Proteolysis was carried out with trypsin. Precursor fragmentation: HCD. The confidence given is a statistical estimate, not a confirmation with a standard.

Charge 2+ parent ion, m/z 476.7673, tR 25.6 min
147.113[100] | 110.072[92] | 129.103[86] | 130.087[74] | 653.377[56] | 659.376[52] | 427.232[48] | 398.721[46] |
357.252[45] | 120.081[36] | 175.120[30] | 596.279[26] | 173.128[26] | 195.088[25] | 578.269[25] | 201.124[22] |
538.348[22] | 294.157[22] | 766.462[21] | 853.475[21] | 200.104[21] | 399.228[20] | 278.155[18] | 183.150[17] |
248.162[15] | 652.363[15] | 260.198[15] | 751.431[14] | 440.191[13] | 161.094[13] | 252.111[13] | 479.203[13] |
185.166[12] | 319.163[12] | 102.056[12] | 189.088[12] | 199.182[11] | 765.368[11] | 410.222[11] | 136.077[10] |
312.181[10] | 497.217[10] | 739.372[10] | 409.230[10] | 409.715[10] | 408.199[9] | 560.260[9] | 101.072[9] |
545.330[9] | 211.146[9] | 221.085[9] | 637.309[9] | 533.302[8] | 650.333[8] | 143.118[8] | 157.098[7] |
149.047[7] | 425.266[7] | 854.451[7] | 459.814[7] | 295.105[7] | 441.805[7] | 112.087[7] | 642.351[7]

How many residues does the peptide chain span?
A total of 9 residues.

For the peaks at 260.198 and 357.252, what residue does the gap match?
The gap is 97.054, which matches proline (P), residue mass 97.053.

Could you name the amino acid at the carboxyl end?
The residue is lysine (K).

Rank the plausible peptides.
VGHNSTPLK [very strong, 99%]

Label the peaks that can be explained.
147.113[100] y1 | 110.072[92] H immonium | 129.103[86] a2 | 130.087[74] y1-NH3 | 653.377[56] n/a | 659.376[52] y6 | 427.232[48] y8++ | 398.721[46] y7++ |
357.252[45] y3 | 120.081[36] n/a | 175.120[30] n/a | 596.279[26] b6 | 173.128[26] n/a | 195.088[25] int. GH | 578.269[25] b6-H2O | 201.124[22] n/a |
538.348[22] n/a | 294.157[22] b3 | 766.462[21] n/a | 853.475[21] n/a | 200.104[21] n/a | 399.228[20] int. STPL | 278.155[18] n/a | 183.150[17] int. PL-CO |
248.162[15] n/a | 652.363[15] n/a | 260.198[15] y2 | 751.431[14] n/a | 440.191[13] int. HNST | 161.094[13] int. ST-CO | 252.111[13] int. HN | 479.203[13] n/a |
185.166[12] n/a | 319.163[12] n/a | 102.056[12] n/a | 189.088[12] int. ST | 199.182[11] n/a | 765.368[11] n/a | 410.222[11] n/a | 136.077[10] n/a |
312.181[10] n/a | 497.217[10] n/a | 739.372[10] n/a | 409.230[10] n/a | 409.715[10] n/a | 408.199[9] b4 | 560.260[9] n/a | 101.072[9] n/a |
545.330[9] y5 | 211.146[9] int. PL | 221.085[9] n/a | 637.309[9] n/a | 533.302[8] n/a | 650.333[8] n/a | 143.118[8] n/a | 157.098[7] b2 |
149.047[7] n/a | 425.266[7] n/a | 854.451[7] n/a | 459.814[7] n/a | 295.105[7] n/a | 441.805[7] n/a | 112.087[7] n/a | 642.351[7] y6-NH3

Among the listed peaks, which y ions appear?
y1, y2, y3, y5, y6, y7 and y8.